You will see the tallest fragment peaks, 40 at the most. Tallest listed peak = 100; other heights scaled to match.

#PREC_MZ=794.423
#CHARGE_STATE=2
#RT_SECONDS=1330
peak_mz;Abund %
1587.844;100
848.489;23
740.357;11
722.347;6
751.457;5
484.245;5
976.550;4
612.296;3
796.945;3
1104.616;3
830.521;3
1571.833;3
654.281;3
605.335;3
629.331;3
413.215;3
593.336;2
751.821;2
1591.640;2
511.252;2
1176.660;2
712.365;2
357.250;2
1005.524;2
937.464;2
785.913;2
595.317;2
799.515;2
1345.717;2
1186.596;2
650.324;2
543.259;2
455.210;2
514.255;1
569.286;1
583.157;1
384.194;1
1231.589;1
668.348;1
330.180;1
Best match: TPDVAQQPPAPEIPK, probability 90%
Mods: none; Neutral mass: 1586.831 Da
Annotated peaks: y3 (357.25), b5 (484.25), int PDVAQ (511.25), b6 (612.30), a7 (712.37), b7-H2O (722.35), b7 (740.36), precursor-NH3²⁺ (785.91), y8 (848.49), y9 (976.55), y10 (1104.62), b12 (1231.59), precursor (1587.84)

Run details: organism=Phytophthora nicotianae. The sample: material: zoospore flagella membrane fraction; time: zoospore stage; medium: V8 liquid medium, then 2% water agar for 7 days, zoospores released in water; extract: membrane-enriched (Mem-PER), SDS-PAGE gel band in-gel tryptic digest. For digestion, trypsin was used. Measurements were performed with timsTOF Pro as the instrument.